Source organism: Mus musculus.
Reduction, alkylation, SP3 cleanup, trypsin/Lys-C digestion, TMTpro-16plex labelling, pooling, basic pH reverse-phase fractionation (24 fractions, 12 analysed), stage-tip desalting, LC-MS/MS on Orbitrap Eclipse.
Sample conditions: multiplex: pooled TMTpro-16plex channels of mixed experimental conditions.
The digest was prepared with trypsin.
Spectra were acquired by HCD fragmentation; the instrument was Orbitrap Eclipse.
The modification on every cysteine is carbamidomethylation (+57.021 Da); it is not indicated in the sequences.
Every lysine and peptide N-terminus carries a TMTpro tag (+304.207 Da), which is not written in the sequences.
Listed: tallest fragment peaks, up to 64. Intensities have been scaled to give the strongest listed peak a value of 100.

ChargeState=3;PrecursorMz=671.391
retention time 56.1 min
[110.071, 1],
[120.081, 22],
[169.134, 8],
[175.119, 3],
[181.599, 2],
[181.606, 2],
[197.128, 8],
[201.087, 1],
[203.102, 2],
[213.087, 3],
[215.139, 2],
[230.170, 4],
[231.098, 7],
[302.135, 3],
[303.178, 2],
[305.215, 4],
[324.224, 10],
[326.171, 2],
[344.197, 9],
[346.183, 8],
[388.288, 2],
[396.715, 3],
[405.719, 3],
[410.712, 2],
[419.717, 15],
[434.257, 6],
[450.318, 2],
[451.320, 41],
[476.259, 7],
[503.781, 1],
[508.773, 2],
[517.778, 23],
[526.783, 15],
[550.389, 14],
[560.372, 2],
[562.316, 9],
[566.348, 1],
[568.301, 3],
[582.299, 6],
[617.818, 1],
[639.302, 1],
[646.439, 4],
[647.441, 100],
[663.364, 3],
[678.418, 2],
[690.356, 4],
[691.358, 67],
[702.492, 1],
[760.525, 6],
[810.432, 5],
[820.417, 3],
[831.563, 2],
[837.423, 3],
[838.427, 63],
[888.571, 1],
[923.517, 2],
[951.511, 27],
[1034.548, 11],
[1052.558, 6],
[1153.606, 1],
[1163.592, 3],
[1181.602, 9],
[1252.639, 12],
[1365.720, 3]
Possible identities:
  EQEFLTEALPVK: near certain, 99%
Formula: C80[13C]14H152N16[15N]4O27 | Theoretical neutral mass: 2011.1487 Da | Backbone bonds with an ion: 11 of 11 | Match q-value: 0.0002 | Protein: Ribonucleoside-diphosphate reductase subunit M2 (Rrm2, P11157) | Observed mass: 2011.151 Da | Residues the ladder does not order: none
Explained peaks:
120.081 F immonium
169.134 int(PV-28)
197.128 int(PV)
201.087 int(EA)
203.102 int(TE-28)
213.087 int(TE-18)
215.139 int(LT)
231.098 int(TE)
302.135 int(TEA)
305.215 tag ion
324.224 y3^2
434.257 b1
451.320 y1
550.389 y2
562.316 b2
647.441 y3
663.364 a3
691.358 b3
760.525 y4
810.432 a4
820.417 b4-18
831.563 y5
838.427 b4
923.517 a5
951.511 b5
1034.548 b6-18
1052.558 b6
1153.606 a7
1163.592 b7-18
1181.602 b7
1252.639 b8
1365.720 b9